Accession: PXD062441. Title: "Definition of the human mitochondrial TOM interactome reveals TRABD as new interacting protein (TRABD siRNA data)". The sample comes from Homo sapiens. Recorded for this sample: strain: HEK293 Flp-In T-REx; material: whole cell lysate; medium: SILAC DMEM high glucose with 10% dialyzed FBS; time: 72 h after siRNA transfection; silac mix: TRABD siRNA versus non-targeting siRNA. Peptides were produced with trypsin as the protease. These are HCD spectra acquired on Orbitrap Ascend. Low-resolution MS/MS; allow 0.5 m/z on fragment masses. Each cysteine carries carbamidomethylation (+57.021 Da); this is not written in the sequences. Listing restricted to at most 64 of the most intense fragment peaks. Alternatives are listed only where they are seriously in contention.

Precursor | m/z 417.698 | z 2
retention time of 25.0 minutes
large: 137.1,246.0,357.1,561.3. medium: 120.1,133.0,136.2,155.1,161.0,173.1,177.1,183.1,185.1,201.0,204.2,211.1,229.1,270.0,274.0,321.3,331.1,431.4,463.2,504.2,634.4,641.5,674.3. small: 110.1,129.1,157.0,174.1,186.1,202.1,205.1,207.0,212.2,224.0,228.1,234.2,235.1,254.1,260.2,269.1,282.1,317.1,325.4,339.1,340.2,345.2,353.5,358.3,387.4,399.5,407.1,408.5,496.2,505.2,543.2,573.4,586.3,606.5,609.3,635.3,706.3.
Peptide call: CLGFSDK(+8) (prob. 0.99)
Modified residues: a heavy SILAC label on K7; Bonds covered: 6 of 6; Protein match: Multifunctional protein CAD (CAD, P27708); Location: 868-874; Taxon: Homo sapiens; Observed mass: 833.381 Da; Residues whose order the peaks leave open: none
Matched peaks: 561.3 = y5, 246.0 = a2, 137.1 = y1-H2O, 357.1 = y3, 155.1 = y1, 120.1 = imm(F), 674.3 = y6, 133.0 = a1, 331.1 = b3, 504.2 = y4, 274.0 = b2, 270.0 = y2, 358.3 = y3 isotope, 543.2 = y5-H2O, 340.2 = y3-NH3